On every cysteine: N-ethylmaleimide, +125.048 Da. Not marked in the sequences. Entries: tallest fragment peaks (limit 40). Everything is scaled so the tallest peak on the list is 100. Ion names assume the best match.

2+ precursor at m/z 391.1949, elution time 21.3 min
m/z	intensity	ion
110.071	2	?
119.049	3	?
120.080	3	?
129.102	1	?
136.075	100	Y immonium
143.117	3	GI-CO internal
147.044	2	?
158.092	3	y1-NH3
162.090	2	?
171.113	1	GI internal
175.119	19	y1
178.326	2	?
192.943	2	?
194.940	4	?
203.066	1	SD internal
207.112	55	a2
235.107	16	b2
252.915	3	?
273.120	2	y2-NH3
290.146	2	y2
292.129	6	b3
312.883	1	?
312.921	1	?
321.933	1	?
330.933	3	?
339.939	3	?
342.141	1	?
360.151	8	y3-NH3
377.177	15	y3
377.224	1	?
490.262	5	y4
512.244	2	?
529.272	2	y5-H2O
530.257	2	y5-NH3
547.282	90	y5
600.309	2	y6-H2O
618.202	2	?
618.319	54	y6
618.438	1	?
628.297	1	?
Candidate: YAGISDR 99%
Modified residues: none; Formula: C33H52N10O12; Error: -1.8 ppm; Bonds covered: 6 of 6; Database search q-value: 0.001; Observed mass: 780.375 Da; Specificity: one end was not made by the enzyme

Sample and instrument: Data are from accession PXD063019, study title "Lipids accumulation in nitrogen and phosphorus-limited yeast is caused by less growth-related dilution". The study's record names Yarrowia lipolytica and Rhodotorula toruloides. The proteins were cleaved with trypsin. Fragmentation mode: HCD.